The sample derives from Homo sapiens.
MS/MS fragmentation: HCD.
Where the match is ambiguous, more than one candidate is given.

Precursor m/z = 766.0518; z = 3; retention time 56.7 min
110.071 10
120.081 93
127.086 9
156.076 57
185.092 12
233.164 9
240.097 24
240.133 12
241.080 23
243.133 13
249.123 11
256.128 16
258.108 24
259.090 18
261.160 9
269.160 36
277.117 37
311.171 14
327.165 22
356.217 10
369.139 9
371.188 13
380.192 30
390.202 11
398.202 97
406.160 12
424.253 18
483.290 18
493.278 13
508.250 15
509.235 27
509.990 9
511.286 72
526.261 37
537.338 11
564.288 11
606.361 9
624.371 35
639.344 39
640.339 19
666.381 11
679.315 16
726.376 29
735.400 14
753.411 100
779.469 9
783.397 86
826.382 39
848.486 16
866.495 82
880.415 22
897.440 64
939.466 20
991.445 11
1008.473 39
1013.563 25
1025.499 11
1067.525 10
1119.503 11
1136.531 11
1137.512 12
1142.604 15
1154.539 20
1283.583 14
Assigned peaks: y1 (156.076), y2 (269.160), y4 (526.261), y5 (639.344), y6 (726.376), y7 (783.397), y8 (897.440), y9 (1025.499), y10 (1154.539), y11 (1283.583), b2 (185.092), b3 (256.128), b4 (327.165), b5 (398.202), b6 (511.286), b7 (624.371), b8 (753.411), b9 (866.495), b10 (1013.563), b11 (1142.604), y4-H2O (508.250), y4-NH3 (509.235), y5-H2O^2+ (311.171), y8-NH3 (880.415), y9-NH3 (1008.473), y10-H2O (1136.531), y10-NH3 (1137.512), b5-H2O (380.192), b6-H2O (493.278), b7-H2O (606.361), b8-H2O (735.400), b9-H2O (848.486), a6 (483.290), internal-LF-CO (233.164), internal-EQ-H2O (240.097), internal-PAA (240.133), internal-EE-H2O (241.080), internal-LE (243.133), internal-FE-CO (249.123), internal-EQ (258.108), internal-EE (259.090), internal-LF (261.160), internal-FE (277.117), internal-ILE (356.217), internal-LQE (371.188), internal-ELF (390.202), internal-FEE (406.160), internal-PAAAI (424.253), internal-PAAAIL (537.338), immonium H (110.071), immonium F (120.081)
ID: SPAAAILELFEEQNGSLQELH [0.99]
Theoretical neutral mass: 2295.1383 Da
Intensity explained: 89%
Source protein: UNC5C-like protein (UNC5CL, Q8IV45)
Position in protein: 452-472
Observed mass: 2295.134 Da